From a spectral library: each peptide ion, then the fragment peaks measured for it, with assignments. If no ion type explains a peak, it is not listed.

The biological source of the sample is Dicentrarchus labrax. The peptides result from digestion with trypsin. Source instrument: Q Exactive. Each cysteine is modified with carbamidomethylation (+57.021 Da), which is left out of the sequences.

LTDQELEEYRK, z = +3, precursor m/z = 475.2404
101.071	47	immonium Q
102.055	40	immonium E
129.102	100	y(1)-H2O
130.086	29	y(1)-NH3
136.076	61	immonium Y
147.113	72	y(1)
187.144	60	a(2)
215.139	37	b(2)
345.140	17	internal TDQ
373.135	23	internal DQE
466.276	38	y(3)
538.772	20	y(8)-H2O++
539.268	35	y(8)-NH3++
595.319	66	y(4)
724.363	78	y(5)
837.448	69	y(6)
966.491	55	y(7)
Conf.: near certain

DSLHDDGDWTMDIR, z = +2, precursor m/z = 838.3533
175.071	5	a(2)
175.119	21	y(1)
253.093	12	internal HD
288.203	100	y(2)
298.139	7	b(3)-H2O
368.119	7	internal HDD
425.215	11	a(4)
453.209	13	b(4)
534.271	6	y(4)
568.237	11	b(5)
635.314	4	y(5)
671.775	6	y(11)-H2O++
680.780	18	y(11)++
683.261	11	b(6)
821.397	24	y(6)
855.310	12	b(8)
993.445	19	y(8)
1108.471	17	y(9)
1223.500	37	y(10)
1360.566	9	y(11)
1388.505	10	b(12)
Conf.: near certain